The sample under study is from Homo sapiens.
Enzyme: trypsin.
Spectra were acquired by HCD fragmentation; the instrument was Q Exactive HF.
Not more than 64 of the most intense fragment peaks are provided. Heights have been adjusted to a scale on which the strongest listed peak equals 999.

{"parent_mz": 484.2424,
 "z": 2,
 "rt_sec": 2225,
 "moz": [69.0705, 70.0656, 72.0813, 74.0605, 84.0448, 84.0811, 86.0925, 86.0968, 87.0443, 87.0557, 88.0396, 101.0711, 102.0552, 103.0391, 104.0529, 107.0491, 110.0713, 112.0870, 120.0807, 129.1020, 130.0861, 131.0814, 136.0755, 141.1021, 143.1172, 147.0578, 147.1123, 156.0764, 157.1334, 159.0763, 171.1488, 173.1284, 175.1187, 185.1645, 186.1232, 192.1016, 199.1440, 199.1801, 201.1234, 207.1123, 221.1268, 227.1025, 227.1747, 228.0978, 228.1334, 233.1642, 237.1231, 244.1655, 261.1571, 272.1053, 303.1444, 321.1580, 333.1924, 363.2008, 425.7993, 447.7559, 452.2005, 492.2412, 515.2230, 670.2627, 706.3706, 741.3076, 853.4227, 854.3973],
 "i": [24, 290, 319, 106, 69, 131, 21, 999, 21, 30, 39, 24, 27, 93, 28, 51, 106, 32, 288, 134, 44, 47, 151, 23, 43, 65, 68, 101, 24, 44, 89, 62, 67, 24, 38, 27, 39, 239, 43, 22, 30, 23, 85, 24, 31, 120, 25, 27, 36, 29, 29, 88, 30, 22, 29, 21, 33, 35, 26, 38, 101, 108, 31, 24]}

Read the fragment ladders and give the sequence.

The uncharged mass of the precursor at m/z 484.2424 (2+) is 966.470 Da.

In the y series, reading runs from the C-terminus and begins at water plus a proton (19.018):
y1 147.1123: +128.0945 = K
y2 321.1580: +174.0457 = C(+71.04)
y3 452.2005: +131.0425 = M
y 741.3076: +289.1071 = a gap that this step does not resolve
y 854.3973: +113.0897 = L/I
MH+ exceeds the last y ion by 113.08, corresponding to L/I

Putting the steps together: LL<289.1071>MC(pam)K. This is not a full sequence. L stands for leucine or isoleucine, which have the same mass.

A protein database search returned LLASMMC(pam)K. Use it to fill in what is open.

289.1071 Da is ASM, whose residues add up to 289.110.
Its calculated mass is 966.470 Da, and the precursor gives 966.470.

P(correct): 0.99
Fragment ions:
K-NH3 immonium	84.0811
L/I immonium	86.0968
M immonium	104.0529
y1-H2O	129.1020
y1-NH3	130.0861
y1	147.1123
a2	199.1801
b2	227.1747
y2	321.1580
y3	452.2005
y6	741.3076
y7	854.3973